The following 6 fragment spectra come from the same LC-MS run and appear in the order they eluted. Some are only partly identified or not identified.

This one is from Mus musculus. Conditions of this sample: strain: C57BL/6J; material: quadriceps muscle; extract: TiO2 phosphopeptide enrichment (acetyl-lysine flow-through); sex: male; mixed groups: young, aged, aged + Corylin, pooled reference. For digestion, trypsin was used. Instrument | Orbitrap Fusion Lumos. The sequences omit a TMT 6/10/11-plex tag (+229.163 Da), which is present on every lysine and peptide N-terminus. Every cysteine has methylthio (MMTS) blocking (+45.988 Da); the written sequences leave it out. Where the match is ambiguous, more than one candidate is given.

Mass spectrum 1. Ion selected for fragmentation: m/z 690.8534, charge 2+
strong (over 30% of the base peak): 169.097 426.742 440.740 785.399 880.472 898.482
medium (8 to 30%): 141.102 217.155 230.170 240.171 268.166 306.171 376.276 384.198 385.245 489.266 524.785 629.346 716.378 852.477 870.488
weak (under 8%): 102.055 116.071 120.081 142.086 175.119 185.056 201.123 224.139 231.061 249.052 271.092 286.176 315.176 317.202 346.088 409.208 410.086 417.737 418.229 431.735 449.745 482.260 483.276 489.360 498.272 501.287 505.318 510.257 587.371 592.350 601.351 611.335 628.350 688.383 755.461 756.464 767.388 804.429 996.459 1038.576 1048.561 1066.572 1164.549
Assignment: SPSQSS[+79.9663]LPAVV
Assignment confidence: 98%
Ion assignments:
217.155  y2
230.170  cleaved tag
268.166  PAV internal
317.202  b1
385.245  y4
483.276  b3-18
501.287  b3
601.351  a4
611.335  b4-18
629.346  b4
688.383  a5
716.378  b5
785.399  b6-98
898.482  b7-98
996.459  b7
1066.572  b9-98
1164.549  b9

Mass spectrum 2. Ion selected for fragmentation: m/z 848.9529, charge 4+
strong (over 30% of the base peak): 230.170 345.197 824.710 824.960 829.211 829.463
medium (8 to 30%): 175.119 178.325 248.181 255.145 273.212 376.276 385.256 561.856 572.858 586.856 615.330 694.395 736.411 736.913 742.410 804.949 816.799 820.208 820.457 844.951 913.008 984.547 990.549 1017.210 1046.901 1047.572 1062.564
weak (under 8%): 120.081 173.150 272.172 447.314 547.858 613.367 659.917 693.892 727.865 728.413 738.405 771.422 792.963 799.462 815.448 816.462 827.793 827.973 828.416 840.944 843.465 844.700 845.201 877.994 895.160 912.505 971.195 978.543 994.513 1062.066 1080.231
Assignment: N[+0.9840]AAGAIS[+79.9663]KPSDSTGPITAKDEVELPR
Assignment confidence: 60%
Ion assignments:
175.119  y1
230.170  cleaved tag
255.145  y2-17
272.172  y2
345.197  b1
385.256  y3
613.367  y5
615.330  b5
693.892  y10^2
728.413  b6
742.410  y6
844.700  precursor-17^4
844.951  precursor-17^4 iso1
845.201  precursor-17^4 iso2
877.994  y14^2
912.505  y15-18^2
913.008  y15-18^2 iso1
1062.066  y18-18^2
1062.564  y18-17^2

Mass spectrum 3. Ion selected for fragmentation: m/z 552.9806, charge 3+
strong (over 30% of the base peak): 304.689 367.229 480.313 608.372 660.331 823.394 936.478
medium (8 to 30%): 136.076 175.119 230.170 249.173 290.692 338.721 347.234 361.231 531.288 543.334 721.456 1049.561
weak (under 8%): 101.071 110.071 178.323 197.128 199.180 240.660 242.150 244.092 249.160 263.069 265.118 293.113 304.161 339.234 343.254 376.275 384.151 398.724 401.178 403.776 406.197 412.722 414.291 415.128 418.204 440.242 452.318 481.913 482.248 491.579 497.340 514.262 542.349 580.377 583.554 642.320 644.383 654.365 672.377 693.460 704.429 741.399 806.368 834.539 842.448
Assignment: HLQIIYEINQ[+0.9840]R
Assignment confidence: 99%
Ion assignments:
101.071  imm Q
110.071  imm H
136.076  imm Y
175.119  y1
230.170  cleaved tag
240.660  b2^2
242.150  LQ internal
244.092  NQ[+0.9840] internal
265.118  YE-28 internal
293.113  YE internal
304.161  y2
304.689  b3^2
339.234  a1
361.231  b4^2
367.229  b1
401.178  y3-17
406.197  IYE internal
418.204  y3
452.318  a2
480.313  b2
514.262  y4-17
531.288  y4
580.377  a3
608.372  b3
642.320  y5-18
660.331  y5
693.460  a4
704.429  b4-17
721.456  b4
806.368  y6-17
823.394  y6
834.539  b5
936.478  y7
1049.561  y8

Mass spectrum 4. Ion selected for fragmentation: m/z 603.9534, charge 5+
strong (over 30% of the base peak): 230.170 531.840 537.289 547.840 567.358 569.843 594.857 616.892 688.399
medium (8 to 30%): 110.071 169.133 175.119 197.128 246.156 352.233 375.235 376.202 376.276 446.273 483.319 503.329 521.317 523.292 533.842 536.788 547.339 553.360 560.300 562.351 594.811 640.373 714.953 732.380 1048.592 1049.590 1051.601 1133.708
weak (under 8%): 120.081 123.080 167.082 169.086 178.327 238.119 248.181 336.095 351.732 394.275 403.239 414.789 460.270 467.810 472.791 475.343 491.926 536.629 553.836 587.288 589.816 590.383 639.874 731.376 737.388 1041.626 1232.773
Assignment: KTVFAGAVPVLPAS[+79.9663]PPPKDSLR with an M+1 precursor
Assignment confidence: 99%
Ion assignments:
120.081  imm F
169.133  VP-28 internal
175.119  y1
197.128  VP internal
230.170  cleaved tag
336.095  PAS[+79.9663] internal
375.235  y3
394.275  b3^2
467.810  b4^2
472.791  y6^2
491.926  y11^3
503.329  b5^2
521.317  y7^2
531.840  b6^2
567.358  b7^2
569.843  y8^2
616.892  b8^2
639.874  y10-98^2
640.373  y10-98^2 iso1
688.399  y11-98^2
714.953  b10^2
737.388  y11^2
1041.626  y7
1133.708  b7
1232.773  b8

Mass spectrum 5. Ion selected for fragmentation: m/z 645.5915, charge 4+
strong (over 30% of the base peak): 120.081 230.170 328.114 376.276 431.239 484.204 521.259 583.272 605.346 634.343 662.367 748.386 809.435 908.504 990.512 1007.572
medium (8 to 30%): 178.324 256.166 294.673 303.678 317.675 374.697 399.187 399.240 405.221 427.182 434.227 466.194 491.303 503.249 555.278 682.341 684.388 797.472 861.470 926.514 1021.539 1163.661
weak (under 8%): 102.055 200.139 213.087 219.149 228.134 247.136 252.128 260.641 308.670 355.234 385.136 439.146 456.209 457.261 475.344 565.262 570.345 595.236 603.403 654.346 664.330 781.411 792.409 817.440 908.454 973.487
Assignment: GM[+15.9949]SLNLEPDN[+0.9840]VGVVVFGNDK
Assignment confidence: 55%
Could also be: GM[+15.9949]SLNLEPDNVGVVVFGNDK with an M+1 precursor, 40%
The 1 Da shift has two readings: isotope or deamidation.
Ion assignments for the leading candidate:
102.055  imm E
120.081  imm F
200.139  LN-28 internal
213.087  PD internal
228.134  LN internal
230.170  cleaved tag
256.166  VGV internal
328.114  PDN[+0.9840] internal
355.234  VGVV internal
376.276  y1
405.221  y5^2
427.182  PDN[+0.9840]V internal
434.227  b2
457.261  b3-64
484.204  PDN[+0.9840]VG internal
491.303  y2
503.249  b3-18
521.259  b3
570.345  b4-64
583.272  PDN[+0.9840]VGV internal
605.346  y3
634.343  b4
662.367  y4
684.388  b5-64
748.386  b5
792.409  y5-17
797.472  b6-64
809.435  y5
861.470  b6
908.504  y6
926.514  b7-64
973.487  b7-17
990.512  b7
1007.572  y7
1021.539  y17-17^2
1163.661  y9

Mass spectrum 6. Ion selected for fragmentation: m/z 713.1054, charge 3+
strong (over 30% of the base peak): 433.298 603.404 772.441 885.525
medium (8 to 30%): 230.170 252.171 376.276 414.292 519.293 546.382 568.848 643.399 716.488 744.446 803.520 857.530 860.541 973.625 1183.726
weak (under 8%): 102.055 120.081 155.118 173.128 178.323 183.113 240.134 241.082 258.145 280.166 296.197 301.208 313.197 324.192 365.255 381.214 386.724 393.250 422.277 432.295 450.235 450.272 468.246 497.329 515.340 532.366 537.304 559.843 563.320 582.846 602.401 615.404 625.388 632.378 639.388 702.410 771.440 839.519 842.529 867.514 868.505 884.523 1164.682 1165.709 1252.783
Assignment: AITQELPS[-18.0106]LLGSIGLGK
Assignment confidence: 85%
Ion assignments:
102.055  imm E
155.118  S[-18.0106]L-28 internal
183.113  S[-18.0106]L internal
230.170  cleaved tag
240.134  LGS-18 internal
258.145  LGS internal
280.166  LPS[-18.0106] internal
296.197  S[-18.0106]LL internal
301.208  b1
376.276  y1
393.250  LPS[-18.0106]L internal
414.292  b2
433.298  y2
450.272  PS[-18.0106]LLG internal
468.246  QELP internal
497.329  b3-18
515.340  b3
537.304  PS[-18.0106]LLGS internal
546.382  y3
603.404  y4
615.404  a4
625.388  b4-18
643.399  b4
716.488  y5
744.446  a5
772.441  b5
803.520  y6
842.529  y7-18
857.530  a6
860.541  y7
867.514  b6-18
868.505  b6-17
885.525  b6
973.625  y8
1164.682  b9
1252.783  y11